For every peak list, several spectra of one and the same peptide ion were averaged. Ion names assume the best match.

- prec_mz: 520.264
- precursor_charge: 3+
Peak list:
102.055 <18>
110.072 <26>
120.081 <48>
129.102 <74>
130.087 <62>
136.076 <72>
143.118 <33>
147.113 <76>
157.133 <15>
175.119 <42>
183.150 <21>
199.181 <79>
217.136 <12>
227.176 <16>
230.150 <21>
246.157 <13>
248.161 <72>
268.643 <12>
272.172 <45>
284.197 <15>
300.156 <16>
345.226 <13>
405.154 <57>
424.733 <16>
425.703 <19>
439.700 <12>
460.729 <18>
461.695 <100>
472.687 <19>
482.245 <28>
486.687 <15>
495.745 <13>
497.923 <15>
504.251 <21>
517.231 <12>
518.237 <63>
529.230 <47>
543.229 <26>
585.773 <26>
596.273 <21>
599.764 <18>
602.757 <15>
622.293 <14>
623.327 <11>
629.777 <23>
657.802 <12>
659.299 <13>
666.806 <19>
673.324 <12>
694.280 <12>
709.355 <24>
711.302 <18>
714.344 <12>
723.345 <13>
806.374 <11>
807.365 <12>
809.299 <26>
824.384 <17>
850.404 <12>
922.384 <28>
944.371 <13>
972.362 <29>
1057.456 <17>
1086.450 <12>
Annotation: a2+ at 199.181; y1+ at 147.113; y1-H2O+ at 129.102; imm. Y at 136.076; y2+ at 248.161; y1-NH3+ at 130.087; y2-H2O+ at 230.150; y12++ at 666.806; b2+ at 227.176; b3+ at 284.197; y13++ at 723.345; y12-H2O++ at 657.802; y13-H2O++ at 714.344
Call: ILGLEIGADDYITK with a potassium ion in place of a proton (+37.956 Da); the site is not settled (probable)
Protein match: Aerobic respiration control protein ArcA (arcA, P0A9Q1) | Protein positions: 90-103

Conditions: The sample analysed here came from Escherichia coli. Fragmented using HCD.